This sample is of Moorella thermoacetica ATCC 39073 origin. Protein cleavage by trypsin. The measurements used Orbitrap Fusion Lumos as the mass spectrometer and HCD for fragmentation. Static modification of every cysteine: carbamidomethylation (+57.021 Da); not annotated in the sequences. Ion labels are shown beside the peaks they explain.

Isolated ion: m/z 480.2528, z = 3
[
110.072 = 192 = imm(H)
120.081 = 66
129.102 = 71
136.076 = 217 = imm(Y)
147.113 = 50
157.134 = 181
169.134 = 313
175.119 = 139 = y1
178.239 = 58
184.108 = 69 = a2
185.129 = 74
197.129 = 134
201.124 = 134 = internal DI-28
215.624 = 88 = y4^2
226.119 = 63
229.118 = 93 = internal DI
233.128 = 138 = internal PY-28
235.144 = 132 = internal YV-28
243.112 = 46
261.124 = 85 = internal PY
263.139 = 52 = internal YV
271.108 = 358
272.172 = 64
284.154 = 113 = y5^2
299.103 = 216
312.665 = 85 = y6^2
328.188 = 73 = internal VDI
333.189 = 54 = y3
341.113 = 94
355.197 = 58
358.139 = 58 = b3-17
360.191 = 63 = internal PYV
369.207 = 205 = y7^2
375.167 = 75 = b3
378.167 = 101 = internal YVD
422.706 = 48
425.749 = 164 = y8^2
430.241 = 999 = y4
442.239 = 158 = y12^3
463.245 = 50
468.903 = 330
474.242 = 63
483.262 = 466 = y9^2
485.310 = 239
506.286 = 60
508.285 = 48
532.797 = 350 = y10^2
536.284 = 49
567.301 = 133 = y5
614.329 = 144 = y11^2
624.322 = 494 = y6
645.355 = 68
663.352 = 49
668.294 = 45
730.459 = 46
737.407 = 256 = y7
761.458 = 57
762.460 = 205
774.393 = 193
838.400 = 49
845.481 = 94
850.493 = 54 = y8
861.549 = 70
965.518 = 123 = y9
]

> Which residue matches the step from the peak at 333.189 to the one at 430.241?
A gap of 97.052 fits proline (P), residue mass 97.053.

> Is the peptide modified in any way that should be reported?
None to report.

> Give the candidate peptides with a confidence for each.
NPYVDILGHPTGR - secure, 99%